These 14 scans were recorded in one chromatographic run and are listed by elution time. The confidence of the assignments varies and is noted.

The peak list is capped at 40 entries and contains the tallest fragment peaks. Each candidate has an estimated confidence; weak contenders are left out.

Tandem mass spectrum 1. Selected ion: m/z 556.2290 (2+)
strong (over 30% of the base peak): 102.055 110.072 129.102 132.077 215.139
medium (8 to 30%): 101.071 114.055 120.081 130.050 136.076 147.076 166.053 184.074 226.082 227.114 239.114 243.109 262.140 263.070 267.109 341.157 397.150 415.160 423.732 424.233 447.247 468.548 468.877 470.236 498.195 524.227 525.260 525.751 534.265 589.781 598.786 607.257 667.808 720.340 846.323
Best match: M[Oxidation]DELSEEDK
Match confidence: highly likely, 90%
Also possible: none found
Explained peaks: 102.055 imm. E, 129.102 y1-H2O, 262.140 y2, 263.070 b2, 524.227 precursor-CH4SO^2, 607.257 y5, 720.340 y6

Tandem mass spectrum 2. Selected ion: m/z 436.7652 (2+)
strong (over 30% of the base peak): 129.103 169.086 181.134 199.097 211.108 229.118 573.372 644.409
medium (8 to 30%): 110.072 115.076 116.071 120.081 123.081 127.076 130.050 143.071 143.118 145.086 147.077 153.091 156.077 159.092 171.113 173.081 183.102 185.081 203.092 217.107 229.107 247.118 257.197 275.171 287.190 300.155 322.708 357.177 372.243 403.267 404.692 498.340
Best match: [Acetyl]-SVAGLKKQ
Match confidence: almost certain, 99%
Also possible: none found
Explained peaks: 130.050 b1, 143.118 int(VA-CO), 147.077 y1, 171.113 int(VA), 211.108 b2-H2O, 229.118 b2, 257.197 int(KK), 275.171 y2, 287.190 y5^2, 300.155 b3, 322.708 y6^2, 357.177 b4, 372.243 y7^2, 403.267 y3, 498.340 y4-H2O, 573.372 y5, 644.409 y6

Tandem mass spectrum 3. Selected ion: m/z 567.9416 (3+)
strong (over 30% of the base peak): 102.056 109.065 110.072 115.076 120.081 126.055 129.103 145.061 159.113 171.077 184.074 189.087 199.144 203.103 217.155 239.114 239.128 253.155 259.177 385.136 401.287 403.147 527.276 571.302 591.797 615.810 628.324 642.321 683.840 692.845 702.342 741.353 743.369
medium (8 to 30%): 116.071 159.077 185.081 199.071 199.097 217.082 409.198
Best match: ESTENAPRTRLEDPS
Match confidence: highly likely, 90%
Also possible: none found
Explained peaks: 102.056 a1, 189.087 a2, 199.071 b2-H2O, 203.103 y2, 217.082 b2, 571.302 y10^2, 628.324 b11^2, 683.840 b12-H2O^2, 692.845 b12^2, 741.353 b13-H2O^2, 743.369 y13^2

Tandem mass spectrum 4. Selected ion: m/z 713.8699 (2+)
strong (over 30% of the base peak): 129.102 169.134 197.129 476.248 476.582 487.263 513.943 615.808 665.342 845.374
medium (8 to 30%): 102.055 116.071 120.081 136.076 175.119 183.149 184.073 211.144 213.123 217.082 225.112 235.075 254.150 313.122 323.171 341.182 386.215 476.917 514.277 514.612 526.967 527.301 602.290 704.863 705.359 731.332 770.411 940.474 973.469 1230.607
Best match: PVGSLKNEDTPNR
Match confidence: almost certain, 99%
Also possible: none found
Explained peaks: 102.055 imm. E, 169.134 a2, 175.119 y1, 197.129 b2, 217.082 int(DT), 254.150 b3, 323.171 b4-H2O, 341.182 b4, 386.215 y3, 487.263 y4, 602.290 y5, 615.808 y11^2, 665.342 y12^2, 704.863 precursor-H2O^2, 705.359 precursor-NH3^2, 731.332 y6, 845.374 y7, 940.474 b9, 973.469 y8, 1230.607 y11

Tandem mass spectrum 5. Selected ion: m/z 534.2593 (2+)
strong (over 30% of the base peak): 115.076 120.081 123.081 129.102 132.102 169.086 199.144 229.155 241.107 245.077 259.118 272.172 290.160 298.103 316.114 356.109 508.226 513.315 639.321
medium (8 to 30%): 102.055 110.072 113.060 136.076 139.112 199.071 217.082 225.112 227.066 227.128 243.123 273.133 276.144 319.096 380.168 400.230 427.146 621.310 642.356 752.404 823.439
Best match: EDALGGHQGAL
Match confidence: highly likely, 90%
Also possible: none found
Explained peaks: 102.055 a1, 110.072 imm. H, 132.102 y1, 217.082 a2, 227.066 b2-H2O, 245.077 b2, 298.103 b3-H2O, 316.114 b3, 380.168 int(GGHQ), 639.321 y7, 752.404 y8, 823.439 y9

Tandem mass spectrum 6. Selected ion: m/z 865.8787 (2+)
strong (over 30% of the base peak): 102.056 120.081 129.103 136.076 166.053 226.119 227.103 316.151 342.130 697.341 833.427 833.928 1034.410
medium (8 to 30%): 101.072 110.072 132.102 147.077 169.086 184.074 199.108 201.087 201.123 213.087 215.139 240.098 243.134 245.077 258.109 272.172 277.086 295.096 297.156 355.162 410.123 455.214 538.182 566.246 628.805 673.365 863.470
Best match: LEPEDLPQAAEQDEM[Oxidation]
Match confidence: highly likely, 90%
Also possible: none found
Explained peaks: 101.072 imm. Q, 102.056 imm. E, 166.053 y1, 215.139 a2, 243.134 b2, 277.086 y2-H2O, 295.096 y2, 297.156 int(PQA), 342.130 int(PED), 410.123 y3, 455.214 int(PEDL), 538.182 y4, 566.246 b5-H2O, 697.341 b6, 1034.410 y9

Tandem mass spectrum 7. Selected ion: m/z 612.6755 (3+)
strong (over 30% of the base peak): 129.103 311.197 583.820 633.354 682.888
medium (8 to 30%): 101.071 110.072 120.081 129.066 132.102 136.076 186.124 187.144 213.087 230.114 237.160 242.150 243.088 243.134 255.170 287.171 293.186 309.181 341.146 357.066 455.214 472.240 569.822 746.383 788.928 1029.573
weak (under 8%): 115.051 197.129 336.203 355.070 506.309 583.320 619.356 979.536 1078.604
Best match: TGKPAQYIAVHVVPDQL
Match confidence: almost certain, 99%
Also possible: none found
Explained peaks: 101.071 imm. Q, 110.072 imm. H, 132.102 y1, 136.076 imm. Y, 242.150 y2-H2O, 243.134 y2-NH3, 287.171 b3, 336.203 int(VHV), 341.146 int(PDQ), 455.214 y4-NH3, 472.240 y4, 583.320 b6, 583.820 b11^2, 633.354 b12^2, 682.888 b13^2, 746.383 b7, 788.928 b15^2, 1029.573 b10

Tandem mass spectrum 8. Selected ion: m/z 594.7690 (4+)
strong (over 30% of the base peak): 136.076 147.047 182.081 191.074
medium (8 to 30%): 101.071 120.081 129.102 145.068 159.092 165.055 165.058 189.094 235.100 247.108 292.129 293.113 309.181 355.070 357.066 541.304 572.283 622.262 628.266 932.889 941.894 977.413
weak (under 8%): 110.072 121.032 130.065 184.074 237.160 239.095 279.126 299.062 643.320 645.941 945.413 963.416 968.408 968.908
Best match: NDKM[Oxidation]FEHDFRWTDGSALQY
Match confidence: about even, 60%
Also possible: none found
Explained peaks: 101.071 imm. Q, 110.072 imm. H, 120.081 imm. F, 136.076 imm. Y, 159.092 imm. W, 182.081 y1, 292.129 y2-H2O, 293.113 y2-NH3, 628.266 b15^3, 932.889 b15-H2O^2, 941.894 b15^2, 968.408 b16-H2O^2, 968.908 b16-NH3^2, 977.413 b16^2

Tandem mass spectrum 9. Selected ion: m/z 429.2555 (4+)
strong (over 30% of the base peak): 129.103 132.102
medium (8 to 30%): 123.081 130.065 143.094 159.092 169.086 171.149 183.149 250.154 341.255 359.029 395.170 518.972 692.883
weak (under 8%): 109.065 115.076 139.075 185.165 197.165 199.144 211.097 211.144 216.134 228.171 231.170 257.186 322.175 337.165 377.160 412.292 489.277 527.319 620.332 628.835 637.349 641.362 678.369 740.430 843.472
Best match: KVIADNVKDWSKVVL
Match confidence: almost certain, 99%
Also possible: none found
Explained peaks: 132.102 y1, 159.092 imm. W, 211.144 b2-NH3, 228.171 b2, 231.170 y2, 341.255 b3, 412.292 b4, 527.319 b5, 628.835 b11^2, 641.362 b6, 678.369 y12-H2O^2, 692.883 b12^2, 740.430 b7

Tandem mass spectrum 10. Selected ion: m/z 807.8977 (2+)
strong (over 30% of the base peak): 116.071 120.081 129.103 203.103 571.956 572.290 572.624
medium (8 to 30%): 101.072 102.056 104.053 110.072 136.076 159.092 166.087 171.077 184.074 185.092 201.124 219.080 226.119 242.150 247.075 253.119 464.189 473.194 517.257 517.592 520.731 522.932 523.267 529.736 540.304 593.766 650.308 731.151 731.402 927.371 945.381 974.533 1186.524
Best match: TPAEEESNSLQLLSP
Match confidence: highly likely, 90%
Also possible: none found
Explained peaks: 101.072 imm. Q, 102.056 imm. E, 116.071 y1, 185.092 y2-H2O, 203.103 y2, 242.150 a3, 540.304 y5-NH3, 927.371 b9-H2O, 945.381 b9, 1186.524 b11

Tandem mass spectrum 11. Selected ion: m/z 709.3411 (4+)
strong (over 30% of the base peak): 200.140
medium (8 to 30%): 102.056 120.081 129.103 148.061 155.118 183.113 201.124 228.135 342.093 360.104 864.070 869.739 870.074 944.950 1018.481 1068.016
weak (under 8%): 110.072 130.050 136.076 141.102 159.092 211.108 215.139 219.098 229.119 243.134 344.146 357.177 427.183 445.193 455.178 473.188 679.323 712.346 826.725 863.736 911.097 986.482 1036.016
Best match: NLEDDIVFNTFRM[Oxidation]GKAFQKEDTAE
Match confidence: highly likely, 90%
Also possible: none found
Explained peaks: 102.056 imm. E, 120.081 imm. F, 130.050 y1-H2O, 148.061 y1, 200.140 a2, 201.124 int(DI-CO), 211.108 b2-NH3, 215.139 int(LE-CO), 219.098 y2, 228.135 b2, 229.119 int(DI), 243.134 int(LE), 342.093 int(EDD-H2O), 344.146 int(DDI), 357.177 b3, 360.104 int(EDD), 455.178 b4-NH3, 473.188 int(LEDD), 679.323 y17^3, 712.346 y18^3, 826.725 y21^3, 869.739 y22^3, 870.074 y22^3+i, 944.950 y16^2, 986.482 y17-CH4SO^2, 1018.481 y17^2, 1036.016 y18-CH4SO^2, 1068.016 y18^2

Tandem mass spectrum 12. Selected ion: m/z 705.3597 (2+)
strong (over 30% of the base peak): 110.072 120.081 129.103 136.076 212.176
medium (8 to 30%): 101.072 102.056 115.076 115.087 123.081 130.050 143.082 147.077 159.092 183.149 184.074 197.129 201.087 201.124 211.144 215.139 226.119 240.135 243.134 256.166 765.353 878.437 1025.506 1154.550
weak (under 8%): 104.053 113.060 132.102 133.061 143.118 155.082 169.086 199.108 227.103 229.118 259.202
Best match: AALEFLNRFEEA
Match confidence: highly likely, 90%
Also possible: none found
Explained peaks: 102.056 imm. E, 115.087 a2, 120.081 imm. F, 143.082 b2, 201.087 y2-H2O, 256.166 b3, 765.353 y6, 878.437 y7, 1025.506 y8, 1154.550 y9

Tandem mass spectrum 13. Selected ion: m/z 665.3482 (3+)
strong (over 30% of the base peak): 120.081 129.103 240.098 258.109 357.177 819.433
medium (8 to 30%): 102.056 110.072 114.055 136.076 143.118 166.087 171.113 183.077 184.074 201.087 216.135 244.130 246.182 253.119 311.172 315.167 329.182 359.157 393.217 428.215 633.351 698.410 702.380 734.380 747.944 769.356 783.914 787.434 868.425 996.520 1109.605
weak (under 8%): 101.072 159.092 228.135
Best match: [Acetyl]-ASGVAVSDGVIKVFNDM[Oxidation]KV
Match confidence: almost certain, 99%
Also possible: none found
Explained peaks: 114.055 b1, 120.081 imm. F, 143.118 int(VA-CO), 171.113 int(VA), 183.077 b2-H2O, 201.087 b2, 228.135 int(GVA), 240.098 b3-H2O, 244.130 int(SGV), 246.182 y2, 258.109 b3, 315.167 int(SGVA), 329.182 a4, 357.177 b4, 359.157 int(VSDG), 393.217 y3, 428.215 b5, 633.351 y11^2, 702.380 y13-CH4SO^2, 734.380 y13^2, 769.356 y6, 783.914 y14^2, 787.434 y15-CH4SO^2, 819.433 y15^2, 868.425 y7, 996.520 y8, 1109.605 y9

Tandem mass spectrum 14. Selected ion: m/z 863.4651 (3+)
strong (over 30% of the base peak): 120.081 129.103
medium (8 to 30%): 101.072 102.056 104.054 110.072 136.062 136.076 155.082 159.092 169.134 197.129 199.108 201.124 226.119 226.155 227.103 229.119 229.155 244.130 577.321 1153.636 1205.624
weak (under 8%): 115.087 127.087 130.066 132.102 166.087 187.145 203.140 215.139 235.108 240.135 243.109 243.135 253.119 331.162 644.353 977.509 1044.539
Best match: KTIDWVSFVEVMPQNQKAIGNAL
Match confidence: highly likely, 90%
Also possible: none found
Explained peaks: 101.072 imm. Q, 102.056 imm. E, 104.054 imm. M, 120.081 imm. F, 132.102 y1, 159.092 imm. W, 203.140 y2, 243.109 int(GNA), 577.321 y11^2, 977.509 b8, 1153.636 y11, 1205.624 b10

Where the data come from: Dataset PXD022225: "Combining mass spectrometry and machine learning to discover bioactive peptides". The sample derives from Mus musculus. Peptidome map of seven metabolically active mouse tissues (liver, muscle, ileum, brain, pancreas, epididymal and subcutaneous fat) from four diabetes-research mouse groups: leptin receptor-deficient db/db versus db/+ on C57BL/KS, and C57BL/6J on low-fat versus high-fat diet, with 12 animals per group. The data were used to train a machine learning model that ranks candidate bioactive peptides, some of which were then tested for function. Heat-stabilized tissue extracted with 0.5% acetic acid or 6 M urea, 10 kDa MWCO filtration, C8 StageTips, no reduction/alkylation; nano-LC C18 160 min gradient on Q Exactive/QE HF, top6 HCD DDA. Experimental condition: material: brain; strain: C57BL/KS; genotype: Lepr db/+; health: lean control; time: age 15 weeks. Was there a digestion step? No, the peptides were measured without protease treatment. Fragmentation by HCD.